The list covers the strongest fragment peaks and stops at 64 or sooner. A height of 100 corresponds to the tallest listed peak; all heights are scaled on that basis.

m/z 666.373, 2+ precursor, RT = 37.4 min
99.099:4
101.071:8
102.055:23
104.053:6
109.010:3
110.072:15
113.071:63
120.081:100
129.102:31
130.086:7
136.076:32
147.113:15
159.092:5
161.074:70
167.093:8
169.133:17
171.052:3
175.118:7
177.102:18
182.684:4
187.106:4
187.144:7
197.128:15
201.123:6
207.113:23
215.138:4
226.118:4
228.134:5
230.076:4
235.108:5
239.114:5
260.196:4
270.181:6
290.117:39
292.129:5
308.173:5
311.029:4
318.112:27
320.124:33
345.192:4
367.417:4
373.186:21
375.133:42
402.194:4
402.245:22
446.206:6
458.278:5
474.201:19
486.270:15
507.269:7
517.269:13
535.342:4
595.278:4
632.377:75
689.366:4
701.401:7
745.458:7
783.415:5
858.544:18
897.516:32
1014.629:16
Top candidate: (cam)-MEGVLIPAGFIK (prob. 0.60) / ME(cam)GVLIPAGFIK (prob. 0.10) / anything else (prob. 0.30)
Same sequence; the site is what is uncertain.
Assigned peaks, taking the likeliest candidate: imm. E 102.055; imm. M 104.053; imm. F 120.081; y1-H2O 129.102; y1-NH3 130.086; y1 147.113; a1 161.074; internal PAG 226.118; y2 260.196; internal GVL 270.181; a2 290.117; y6-NH3++ 308.173; b2 318.112; internal PAGF 373.186; b3 375.133; a4 446.206; b4 474.201; internal PAGFI 486.270; y6 632.377; y7 745.458; y8 858.544; y10 1014.629

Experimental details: Protein cleavage by trypsin.